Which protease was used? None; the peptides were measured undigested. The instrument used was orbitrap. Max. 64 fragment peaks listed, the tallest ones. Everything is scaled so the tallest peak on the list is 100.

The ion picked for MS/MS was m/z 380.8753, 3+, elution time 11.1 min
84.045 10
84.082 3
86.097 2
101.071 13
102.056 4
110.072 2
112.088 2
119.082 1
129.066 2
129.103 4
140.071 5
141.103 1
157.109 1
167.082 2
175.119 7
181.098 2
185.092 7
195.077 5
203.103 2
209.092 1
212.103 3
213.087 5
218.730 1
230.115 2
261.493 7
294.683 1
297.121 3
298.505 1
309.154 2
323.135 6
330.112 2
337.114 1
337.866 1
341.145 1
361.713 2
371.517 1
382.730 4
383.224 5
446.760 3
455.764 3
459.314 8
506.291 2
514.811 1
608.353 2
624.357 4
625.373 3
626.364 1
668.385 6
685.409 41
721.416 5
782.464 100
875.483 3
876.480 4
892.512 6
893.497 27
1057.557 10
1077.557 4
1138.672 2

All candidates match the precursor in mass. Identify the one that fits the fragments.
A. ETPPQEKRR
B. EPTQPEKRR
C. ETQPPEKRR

Option C, ETQPPEKRR. Count of matched b and y ions: 5 for A, 5 for B and 7 for C.

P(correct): 0.99
Annotation: 175.12 is y1+, 459.31 is y3+, 294.68 is y4++, 685.41 is y5+, 782.46 is y6+, 261.49 is y6+++, 455.76 is y7++, 506.29 is y8++, 157.11 is y1-H2O+, 668.39 is y5-NH3+, 382.73 is y6-H2O++, 383.22 is y6-NH3++, 892.51 is y7-H2O+, 893.50 is y7-NH3+, 446.76 is y7-H2O++, 213.09 is b2-H2O+, 341.15 is b3-H2O+, 102.06 is a1+, 203.10 is a2+, 212.10 is TQ-H2O internal, 230.12 is TQ internal, 608.35 is PPEKR internal, 84.05 is imm(E-H2O), 84.08 is imm(K-NH3), 101.07 is imm(Q), 112.09 is imm(R-NH3)